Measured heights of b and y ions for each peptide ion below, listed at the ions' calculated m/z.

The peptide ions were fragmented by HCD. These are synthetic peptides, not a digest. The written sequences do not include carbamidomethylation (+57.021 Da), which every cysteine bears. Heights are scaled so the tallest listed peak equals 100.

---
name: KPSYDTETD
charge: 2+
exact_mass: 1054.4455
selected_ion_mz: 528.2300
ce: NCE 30
mz_values: [134.0448,226.1550,235.0925,411.1874,461.7113,591.2773,692.3250,821.3676,922.4153]
intensity_values: [43,7,80,4,9,12,21,100,20]
assignment: ["y1","b2","y2","b7^2","b8^2","b5","b6","b7","b8"]

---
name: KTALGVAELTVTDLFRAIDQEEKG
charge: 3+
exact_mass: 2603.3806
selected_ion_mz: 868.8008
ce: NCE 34
mz_values: [204.1343,230.1499,301.1870,333.1768,414.2711,442.2660,462.2195,471.2926,570.3610,590.2780,641.3981,653.3435,705.3050,761.3808,770.4407,810.9150,858.4882,861.4388,883.5247,889.4261,894.0067,917.9809,950.5488,982.5022,984.5724,1008.0622,1018.0208,1045.5272,1067.5549,1072.0916,1083.6409,1096.0657,1136.6128,1152.6077,1188.1262,1192.5957,1201.1342,1238.6501,1305.6797]
intensity_values: [100,23,19,35,32,16,13,10,32,26,13,13,13,3,19,3,3,10,13,3,3,10,6,10,10,13,23,6,6,6,3,26,6,10,10,10,13,6,6]
assignment: ["y2","b2","b3","y3","b4","b9^2","y4","b5","b6","y5","b7","y11^2","y6","y13^2","b8","y14^2","b16^2","y15^2","b9","y8","b17^2","y16^2","b18^2","y17^2","b10","b19^2","y18^2","y9","y19^2","b20^2","b11","y20^2","b21^2","y21^2","y22^2","y10","b22^2","y23^2","y11"]

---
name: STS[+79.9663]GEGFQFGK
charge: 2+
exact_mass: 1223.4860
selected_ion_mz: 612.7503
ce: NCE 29
mz_values: [147.1128,189.0870,204.1343,351.2027,479.2613,626.3297,683.3511,812.3937,869.4152,1036.4136]
intensity_values: [18,36,40,52,24,12,100,16,47,33]
assignment: ["y1","b2","y2","y3","y4","y5","y6","y7","y8","y9"]

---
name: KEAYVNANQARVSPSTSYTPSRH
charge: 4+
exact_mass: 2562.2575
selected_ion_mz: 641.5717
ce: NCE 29
mz_values: [156.0768,248.6350,258.1448,299.1588,329.1819,353.1819,380.6905,399.2099,424.2065,474.7303,477.9161,492.2453,496.2627,509.7513,566.7727,591.3137,596.6310,597.3104,620.3100,623.3204,672.8546,690.0080,691.3471,705.3566,716.3706,760.3737,764.8970,773.3920,776.3937,803.4033,808.4130,837.4213,847.4057,858.9368,890.4366,894.4428,902.4528,948.4534,983.9845,986.9828,1034.5083,1035.4854,1036.5171]
intensity_values: [9,25,3,14,2,1,3,5,5,2,2,3,100,2,1,4,4,39,1,4,4,7,1,2,17,16,2,2,2,2,12,3,9,11,1,17,28,2,7,3,3,3,2]
assignment: ["y1","y4^2","b2","y5^2","b3","b6^2","y6^2","y3","y7^2","y8^2","b13^3","b4","y4","b9^2","y10^2","b5","y16^3","y5","y17^3","b11^2","b12^2","b19^3","y19^3","b6","b13^2","y6","b14^2","y14^2","b7","b22^3","b15^2","y15^2","y7","b16^2","b8","y16^2","b17^2","y8","b18^2","y18^2","b19^2","y9","y19^2"]

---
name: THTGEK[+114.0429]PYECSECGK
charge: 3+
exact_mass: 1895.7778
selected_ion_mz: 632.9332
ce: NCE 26
mz_values: [204.1343,239.1139,340.1616,364.1649,384.6854,433.2118,514.7434,526.2256,565.2181,579.2647,580.2396,659.2800,686.2870,740.2702,768.3635,779.3190,829.8429,869.3128,1032.3761,1129.4288]
intensity_values: [11,73,13,11,33,10,35,17,75,33,23,11,24,64,46,23,100,57,22,82]
assignment: ["y2","b2","b3","y3","b6^2","b7^2","b8^2","b5","y9^2","b9^2","y5","b10^2","y10^2","y6","b6","y12^2","y13^2","y7","y8","y9"]